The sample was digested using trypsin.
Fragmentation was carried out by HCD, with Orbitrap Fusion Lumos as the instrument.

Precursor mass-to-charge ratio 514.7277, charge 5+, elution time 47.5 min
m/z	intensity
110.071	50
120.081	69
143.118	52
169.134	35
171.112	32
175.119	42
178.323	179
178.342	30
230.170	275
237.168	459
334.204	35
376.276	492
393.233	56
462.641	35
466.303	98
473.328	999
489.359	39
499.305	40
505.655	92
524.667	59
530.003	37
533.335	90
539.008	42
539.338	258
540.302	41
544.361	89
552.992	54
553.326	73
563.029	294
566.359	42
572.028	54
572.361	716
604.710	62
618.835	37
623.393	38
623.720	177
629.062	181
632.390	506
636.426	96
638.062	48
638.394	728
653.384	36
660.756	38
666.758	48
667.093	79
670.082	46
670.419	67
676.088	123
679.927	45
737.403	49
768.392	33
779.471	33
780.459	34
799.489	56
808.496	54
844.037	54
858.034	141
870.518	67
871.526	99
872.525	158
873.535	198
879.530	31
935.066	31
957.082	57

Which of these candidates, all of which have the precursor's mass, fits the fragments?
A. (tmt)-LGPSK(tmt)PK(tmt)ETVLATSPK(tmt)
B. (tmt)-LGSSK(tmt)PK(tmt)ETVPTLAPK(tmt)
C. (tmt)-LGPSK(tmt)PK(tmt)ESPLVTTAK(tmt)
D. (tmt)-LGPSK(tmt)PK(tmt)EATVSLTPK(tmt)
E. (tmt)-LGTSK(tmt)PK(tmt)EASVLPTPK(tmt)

(tmt)-LGSSK(tmt)PK(tmt)ETVPTLAPK(tmt), labeled B. A count of matched b and y ions gives 3 for A, 15 for B, 1 for C, 4 for D and 4 for E.

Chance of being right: 99%
Explained peaks:
| m/z | ion |
|---|---|
| 230.170 | tag ion |
| 237.168 | y2++ |
| 376.276 | y1 |
| 462.641 | b7+++ |
| 466.303 | b5++ |
| 473.328 | y2 |
| 505.655 | b8+++ |
| 539.338 | b9+++ |
| 544.361 | y3 |
| 572.361 | b10+++ |
| 604.710 | b11+++ |
| 638.394 | b12+++ |
| 676.088 | b13+++ |
| 808.496 | b9++ |
| 858.034 | b10++ |
| 957.082 | b12++ |